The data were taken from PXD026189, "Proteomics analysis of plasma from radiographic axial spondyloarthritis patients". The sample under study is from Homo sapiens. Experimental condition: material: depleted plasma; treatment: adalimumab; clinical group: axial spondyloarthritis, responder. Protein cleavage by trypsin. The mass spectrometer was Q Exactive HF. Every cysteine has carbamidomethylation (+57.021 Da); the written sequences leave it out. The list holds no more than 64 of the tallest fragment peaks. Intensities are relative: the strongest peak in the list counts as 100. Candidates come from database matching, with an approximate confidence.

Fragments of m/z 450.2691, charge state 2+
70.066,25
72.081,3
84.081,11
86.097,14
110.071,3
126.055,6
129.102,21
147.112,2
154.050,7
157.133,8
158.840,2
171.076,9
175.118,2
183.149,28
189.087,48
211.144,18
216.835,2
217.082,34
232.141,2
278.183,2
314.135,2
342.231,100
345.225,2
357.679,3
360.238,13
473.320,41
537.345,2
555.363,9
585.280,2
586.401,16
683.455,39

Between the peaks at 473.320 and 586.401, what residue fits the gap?
A gap of 113.081 fits leucine or isoleucine (L/I), residue mass 113.084.

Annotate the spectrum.
147.112 [y1 +K], 360.238 [y3 +GR], 473.320 [y4 +I], 586.401 [y5 +L], 683.455 [y6 +P], 342.231 [y6++], 217.082 [b2 +SE], 314.135 [b3 +P], 129.102 [y1-H2O], 189.087 [a2], 183.149 [internal-PL-CO], 211.144 [internal-PL], 70.066 [immonium P], 84.081 [immonium K-NH3], 86.097 [immonium L/I]

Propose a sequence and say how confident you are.
SEPLIGRK (99%)